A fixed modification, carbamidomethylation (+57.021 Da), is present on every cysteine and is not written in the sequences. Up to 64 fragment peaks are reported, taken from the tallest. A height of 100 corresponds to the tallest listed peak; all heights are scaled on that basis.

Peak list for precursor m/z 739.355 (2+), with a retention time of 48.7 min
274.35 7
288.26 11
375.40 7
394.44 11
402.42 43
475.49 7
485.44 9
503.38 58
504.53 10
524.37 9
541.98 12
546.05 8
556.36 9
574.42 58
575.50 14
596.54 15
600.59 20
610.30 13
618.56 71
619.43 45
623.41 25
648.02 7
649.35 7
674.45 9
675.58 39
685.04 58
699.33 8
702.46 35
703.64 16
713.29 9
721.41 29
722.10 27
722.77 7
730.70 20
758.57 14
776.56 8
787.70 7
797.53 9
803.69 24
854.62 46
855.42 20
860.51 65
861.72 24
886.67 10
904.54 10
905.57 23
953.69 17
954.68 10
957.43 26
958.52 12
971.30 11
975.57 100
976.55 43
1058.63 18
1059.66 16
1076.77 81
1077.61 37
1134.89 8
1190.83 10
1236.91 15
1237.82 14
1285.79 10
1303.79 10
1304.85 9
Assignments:
288.26 → y2
402.42 → y3 or b4
475.49 → a5
485.44 → b5-H2O or y4-H2O
503.38 → b5 or y4
574.42 → y5
575.50 → y5 isotope
600.59 → b6-H2O
618.56 → b6
675.58 → y12^2+ or b7
702.46 → y6
703.64 → y6 isotope
730.70 → prec-H2O^2+
758.57 → b8-H2O
776.56 → b8
803.69 → y7
860.51 → y8
886.67 → b9-H2O
904.54 → b9
975.57 → y9 or b10
1058.63 → b11-H2O or y10-H2O
1076.77 → y10
1077.61 → y10 isotope
1190.83 → b12
1236.91 → y11
1237.82 → y11 isotope
1285.79 → b13-H2O
1303.79 → b13
1304.85 → b13 isotope
Sequences that fit: {"AGLCTN[+0.9840]GTQATNLR": "95%"}
Modifications: deamidation on N6
Organism: Myxococcus xanthus
Measured neutral mass: 1476.695 Da

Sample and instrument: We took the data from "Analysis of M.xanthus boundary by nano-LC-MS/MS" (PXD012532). The sample was sourced from Myxococcus xanthus DK 1622. Recorded for this sample: strain: DK1622; material: colony cells from interaction zone; medium: CTT agar (1.5%); pairing: wild type with wild type (non-boundary); genotype: wild type. Peptides were produced with trypsin as the protease. Measured on LTQ Orbitrap Velos (CID). Low-resolution MS/MS; allow 0.5 m/z on fragment masses.